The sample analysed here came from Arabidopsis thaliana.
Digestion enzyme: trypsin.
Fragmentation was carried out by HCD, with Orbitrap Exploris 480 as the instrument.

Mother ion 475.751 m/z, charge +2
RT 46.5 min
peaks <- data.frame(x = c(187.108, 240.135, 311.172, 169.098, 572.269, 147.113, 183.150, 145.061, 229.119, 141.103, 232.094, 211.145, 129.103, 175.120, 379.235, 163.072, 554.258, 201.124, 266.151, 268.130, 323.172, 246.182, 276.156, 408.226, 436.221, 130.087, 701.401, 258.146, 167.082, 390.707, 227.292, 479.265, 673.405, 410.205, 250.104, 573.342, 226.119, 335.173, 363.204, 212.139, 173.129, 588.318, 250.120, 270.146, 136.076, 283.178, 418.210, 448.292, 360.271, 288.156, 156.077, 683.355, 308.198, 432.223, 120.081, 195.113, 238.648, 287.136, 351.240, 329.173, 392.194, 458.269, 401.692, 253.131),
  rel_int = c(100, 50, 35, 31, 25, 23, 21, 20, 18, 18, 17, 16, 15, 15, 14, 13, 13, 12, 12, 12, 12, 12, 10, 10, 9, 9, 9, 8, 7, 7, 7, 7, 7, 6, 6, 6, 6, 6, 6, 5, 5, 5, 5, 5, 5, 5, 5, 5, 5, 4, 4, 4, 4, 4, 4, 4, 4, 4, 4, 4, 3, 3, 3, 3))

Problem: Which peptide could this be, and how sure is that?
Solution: LPPAPPQSGS (0.99)

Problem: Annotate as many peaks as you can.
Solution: 145.061 y2-H2O, 163.072 y2, 183.150 a2, 211.145 b2, 232.094 y3-H2O, 250.104 y3, 266.151 internal PPA, 308.198 b3, 323.172 internal PPQ, 351.240 a4, 363.204 internal PPAP, 379.235 b4, 410.205 internal PPQS, 554.258 y6-H2O, 572.269 y6, 573.342 b6, 588.318 internal PPAPPQ, 673.405 a7, 701.401 b7